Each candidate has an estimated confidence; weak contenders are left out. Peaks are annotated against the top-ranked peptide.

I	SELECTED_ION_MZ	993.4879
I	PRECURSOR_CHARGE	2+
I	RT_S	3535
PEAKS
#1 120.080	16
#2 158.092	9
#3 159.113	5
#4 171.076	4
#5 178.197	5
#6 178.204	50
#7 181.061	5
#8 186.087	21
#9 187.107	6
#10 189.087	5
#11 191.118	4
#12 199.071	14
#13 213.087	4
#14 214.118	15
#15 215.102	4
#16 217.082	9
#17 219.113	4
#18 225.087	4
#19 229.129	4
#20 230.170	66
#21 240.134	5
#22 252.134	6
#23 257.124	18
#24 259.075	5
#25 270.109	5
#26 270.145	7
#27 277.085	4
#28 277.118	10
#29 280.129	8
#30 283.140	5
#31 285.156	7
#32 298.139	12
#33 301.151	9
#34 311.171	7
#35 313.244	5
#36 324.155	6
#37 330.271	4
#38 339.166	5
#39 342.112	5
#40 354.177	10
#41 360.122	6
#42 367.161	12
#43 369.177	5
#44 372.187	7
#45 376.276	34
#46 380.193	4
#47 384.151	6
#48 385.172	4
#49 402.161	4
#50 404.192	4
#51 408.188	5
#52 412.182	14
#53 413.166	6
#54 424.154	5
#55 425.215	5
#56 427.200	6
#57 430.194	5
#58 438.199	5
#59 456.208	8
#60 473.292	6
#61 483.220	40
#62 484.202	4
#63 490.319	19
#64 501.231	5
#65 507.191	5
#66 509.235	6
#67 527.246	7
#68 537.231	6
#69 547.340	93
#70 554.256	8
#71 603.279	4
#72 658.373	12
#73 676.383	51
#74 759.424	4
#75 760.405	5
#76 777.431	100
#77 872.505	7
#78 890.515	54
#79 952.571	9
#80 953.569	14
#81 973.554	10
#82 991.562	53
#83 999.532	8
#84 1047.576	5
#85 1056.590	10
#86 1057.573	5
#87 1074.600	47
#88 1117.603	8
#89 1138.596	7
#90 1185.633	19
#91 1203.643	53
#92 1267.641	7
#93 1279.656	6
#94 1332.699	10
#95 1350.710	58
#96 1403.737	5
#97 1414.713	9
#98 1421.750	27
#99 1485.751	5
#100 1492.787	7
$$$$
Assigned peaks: {"120.080": "F immonium", "158.092": "int NA-CO", "159.113": "int SV-CO", "186.087": "int NA", "187.107": "int SV", "189.087": "a2", "191.118": "int AF-CO", "199.071": "b2-H2O", "214.118": "int VN", "217.082": "b2", "219.113": "int AF", "230.170": "cleaved tag", "257.124": "int NAA", "259.075": "int EM[Oxidation]-H2O", "277.085": "int EM[Oxidation]", "277.118": "int FE", "283.140": "int SVN-H2O", "285.156": "int VNA", "298.139": "b3-H2O", "301.151": "int SVN", "372.187": "int SVNA", "376.276": "y1", "402.161": "int TEGN", "404.192": "int NAAF", "412.182": "b4-H2O", "413.166": "b4-NH3", "424.154": "int FEM[Oxidation]", "430.194": "b4", "473.292": "y2-NH3", "483.220": "b5-H2O", "484.202": "b5-NH3", "490.319": "y2", "501.231": "b5", "547.340": "y3", "554.256": "b6-H2O", "658.373": "y4-H2O", "676.383": "y4", "759.424": "y5-H2O", "760.405": "y5-NH3", "777.431": "y5", "872.505": "y6-H2O", "890.515": "y6", "973.554": "y7-H2O", "991.562": "y7", "1074.600": "y8-CH4SO", "1138.596": "y8", "1203.643": "y9-CH4SO", "1267.641": "y9", "1350.710": "y10-CH4SO", "1414.713": "y10", "1421.750": "y11-CH4SO", "1485.751": "y11", "1492.787": "y12-CH4SO"}
Peptide call: ESVNAAFEM[Oxidation]TLTEGNK[TMT6plex] (prob. 99%)
PTMs: oxidation on M9 and a TMT 6/10/11-plex tag on K16; Calculated mass: 1984.9615 Da; Mass error: -0.1 ppm; Explained intensity: 74%; Backbone bonds with an ion: 13 of 15; Source protein: Enoyl-CoA hydratase, mitochondrial (Echs1, Q8BH95); Position in protein: 242-257; Observed mass: 1984.961 Da

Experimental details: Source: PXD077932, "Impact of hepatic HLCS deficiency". Taxon: Mus musculus. Recorded for this sample: run type: fraction series; material: liver; genotype: Hlcs floxed; time: 24 h fasted; tmt mix: eGFP-injected control and iCre-injected Hlcs liver knockout; fraction: 11. Protease for the digest: trypsin. Instrument: Orbitrap Fusion Lumos, HCD.